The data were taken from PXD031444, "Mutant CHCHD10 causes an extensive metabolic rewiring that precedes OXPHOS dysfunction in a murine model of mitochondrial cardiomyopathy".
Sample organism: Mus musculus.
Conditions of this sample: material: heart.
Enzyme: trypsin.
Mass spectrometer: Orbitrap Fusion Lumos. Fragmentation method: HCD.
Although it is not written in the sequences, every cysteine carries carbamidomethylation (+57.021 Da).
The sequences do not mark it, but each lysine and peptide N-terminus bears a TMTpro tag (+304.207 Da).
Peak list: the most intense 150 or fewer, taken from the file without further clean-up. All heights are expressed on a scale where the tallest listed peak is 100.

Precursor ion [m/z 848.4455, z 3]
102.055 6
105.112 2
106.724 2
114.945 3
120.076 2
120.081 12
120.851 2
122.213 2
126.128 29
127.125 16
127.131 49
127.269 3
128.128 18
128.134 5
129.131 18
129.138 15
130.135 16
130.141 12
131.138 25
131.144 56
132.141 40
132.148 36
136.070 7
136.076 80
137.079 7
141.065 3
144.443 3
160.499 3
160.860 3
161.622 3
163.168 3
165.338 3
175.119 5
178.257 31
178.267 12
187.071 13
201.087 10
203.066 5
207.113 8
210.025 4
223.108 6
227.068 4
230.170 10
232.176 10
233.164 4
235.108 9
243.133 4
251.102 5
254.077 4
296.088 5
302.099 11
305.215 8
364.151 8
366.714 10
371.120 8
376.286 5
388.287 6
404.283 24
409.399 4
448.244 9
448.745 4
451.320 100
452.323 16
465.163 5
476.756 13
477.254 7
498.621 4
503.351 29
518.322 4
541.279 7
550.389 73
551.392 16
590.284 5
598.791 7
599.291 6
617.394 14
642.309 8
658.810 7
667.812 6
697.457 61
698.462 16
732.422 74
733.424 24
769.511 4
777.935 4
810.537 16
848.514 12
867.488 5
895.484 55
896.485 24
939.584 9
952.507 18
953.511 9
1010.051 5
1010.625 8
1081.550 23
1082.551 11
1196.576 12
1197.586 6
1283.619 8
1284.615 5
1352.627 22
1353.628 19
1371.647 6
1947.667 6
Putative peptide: VVNDYGEDSSYAELFVK (almost certain)
Mods: only the fixed ones | Explained intensity: 81% | Species: Mus musculus
What each peak is:
  451.320 y1
  136.076 immonium Y
  732.422 b4
  550.389 y2
  697.457 y3
  131.144 reporter
  895.484 b5
  127.131 reporter
  132.141 reporter
  132.148 reporter
  503.351 b2
  126.128 reporter
  131.138 reporter
  404.283 b1
  896.485 b5 isotope
  733.424 b4 isotope
  1081.550 b7
  1352.627 b10-H2O
  1353.628 b10-H2O isotope
  128.128 reporter
  952.507 b6
  129.131 reporter
  810.537 y4
  130.135 reporter
  551.392 y2 isotope
  452.323 y1 isotope
  127.125 reporter
  698.462 y3 isotope
  129.138 reporter
  617.394 b3
  187.071 internal GE
  130.141 reporter
  1196.576 b8
  120.081 immonium F
  302.099 internal GED
  1082.551 b7 isotope
  201.087 internal AE
  939.584 y5
  235.108 internal YA
  953.511 b6 isotope
  1283.619 b9
  207.113 internal YA-CO
  1010.625 y6
  305.215 whole tag
  364.151 internal YAE
  137.079 immonium Y isotope
  1197.586 b8 isotope
  102.055 immonium E
  223.108 internal SY-CO
  1284.615 b9 isotope
  203.066 internal DS
  128.134 reporter
  376.286 a1
  251.102 internal SY
  465.163 internal DYGE
  867.488 a5
  243.133 internal EL